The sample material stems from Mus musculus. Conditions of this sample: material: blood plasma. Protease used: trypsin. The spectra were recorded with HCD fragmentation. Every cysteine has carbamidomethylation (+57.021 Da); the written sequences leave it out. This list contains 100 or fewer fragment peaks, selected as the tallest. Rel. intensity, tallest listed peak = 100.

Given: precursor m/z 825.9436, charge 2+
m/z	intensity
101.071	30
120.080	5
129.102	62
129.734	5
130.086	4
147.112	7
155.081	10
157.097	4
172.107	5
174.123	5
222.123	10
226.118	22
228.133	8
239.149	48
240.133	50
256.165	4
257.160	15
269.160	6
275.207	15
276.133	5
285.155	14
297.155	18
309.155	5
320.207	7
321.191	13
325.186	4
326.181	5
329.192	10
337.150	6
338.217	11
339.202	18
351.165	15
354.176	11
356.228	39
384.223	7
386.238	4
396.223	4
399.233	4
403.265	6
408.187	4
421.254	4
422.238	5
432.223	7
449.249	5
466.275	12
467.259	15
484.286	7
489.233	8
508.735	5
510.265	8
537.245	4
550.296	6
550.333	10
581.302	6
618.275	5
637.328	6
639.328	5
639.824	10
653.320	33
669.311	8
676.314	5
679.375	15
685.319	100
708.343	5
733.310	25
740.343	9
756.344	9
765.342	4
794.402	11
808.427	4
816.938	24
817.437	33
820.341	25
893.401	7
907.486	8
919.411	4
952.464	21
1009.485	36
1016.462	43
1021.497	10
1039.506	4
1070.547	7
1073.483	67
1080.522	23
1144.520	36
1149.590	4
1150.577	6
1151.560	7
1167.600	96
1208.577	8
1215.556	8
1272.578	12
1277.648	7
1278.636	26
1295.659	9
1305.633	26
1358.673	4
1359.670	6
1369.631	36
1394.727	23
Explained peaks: y1 147.112, y2 275.207, y3 403.265, y4 550.333, y5 679.375, y6 794.402, y7 907.486, y8 1070.547, y9 1167.600, y10 1295.659, y11 1394.727, b2 257.160, b3 356.228, b4 484.286, y1-H2O 129.102, y1-NH3 130.086, y3-NH3 386.238, y9-H2O 1149.590, y9-NH3 1150.577, y10-H2O 1277.648, y10-NH3 1278.636, y10-H2O++ 639.328, y10-NH3++ 639.824, b2-H2O 239.149, b2-NH3 240.133, b3-H2O 338.217, b3-NH3 339.202, b4-H2O 466.275, b4-NH3 467.259, b11-H2O 1358.673, a1 101.071, precursor-H2O++ 816.938, precursor-NH3++ 817.437, internal VQP 325.186, internal PYLD 489.233, internal PYLDE 618.275, internal PYLDEF 765.342, F immonium 120.080, b11-H2O iso1 1359.670
Candidate peptides:
  QKVQPYLDEFQKK	99%
Chemical formula: C76H119N19O22
Intensity explained: 45%
Bonds covered: 11 of 12
Order taken from the database: Q1-K2